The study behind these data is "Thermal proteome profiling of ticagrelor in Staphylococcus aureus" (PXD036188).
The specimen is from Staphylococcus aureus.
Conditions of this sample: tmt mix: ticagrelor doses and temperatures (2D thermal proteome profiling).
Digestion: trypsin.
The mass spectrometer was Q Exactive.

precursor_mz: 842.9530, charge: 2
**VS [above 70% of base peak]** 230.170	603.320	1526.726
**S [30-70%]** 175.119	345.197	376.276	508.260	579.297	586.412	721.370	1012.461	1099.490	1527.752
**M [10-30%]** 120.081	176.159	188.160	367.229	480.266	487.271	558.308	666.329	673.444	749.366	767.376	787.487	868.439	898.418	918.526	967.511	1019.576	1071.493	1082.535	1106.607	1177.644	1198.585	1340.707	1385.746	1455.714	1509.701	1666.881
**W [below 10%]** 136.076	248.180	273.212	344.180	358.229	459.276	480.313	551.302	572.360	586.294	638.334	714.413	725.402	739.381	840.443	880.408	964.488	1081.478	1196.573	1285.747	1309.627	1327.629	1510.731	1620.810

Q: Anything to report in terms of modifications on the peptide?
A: Yes (a TMT 6/10/11-plex tag on the N-terminus and a TMT 6/10/11-plex tag on K11).

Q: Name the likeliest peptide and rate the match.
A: [TMT6plex]-DYASTMNSPLK[TMT6plex] (confident, 99%)

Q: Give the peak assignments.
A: 376.276 = y1, 586.412 = y3, 673.444 = y4, 787.487 = y5, 918.526 = y6, 1019.576 = y7, 1106.607 = y8, 1177.644 = y9, 1340.707 = y10, 345.197 = b1, 508.260 = b2, 579.297 = b3, 666.329 = b4, 767.376 = b5, 898.418 = b6, 1012.461 = b7, 1099.490 = b8, 1309.627 = b10, 749.366 = b5-18, 880.408 = b6-18, 1081.478 = b8-18, 480.266 = a2, 551.302 = a3, 638.334 = a4, 739.381 = a5, 1071.493 = a8, 136.076 = immonium Y, 230.170 = intact tag

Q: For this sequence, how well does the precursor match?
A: Referenced to the computed m/z of 842.9527, the error is +0.4 ppm.

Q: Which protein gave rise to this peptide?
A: Peptide ABC transporter substrate-binding protein (TMSFP482_08790, A0A5S9C423), residues 348 to 358; number of other genes with the same peptide: 8.

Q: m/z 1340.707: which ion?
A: Peak m/z 1340.707 -> y10: the last 10 residues (YASTMNSPLK), charge 1+.

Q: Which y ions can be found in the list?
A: y1, y3, y4, y5, y6, y7, y8, y9 and y10.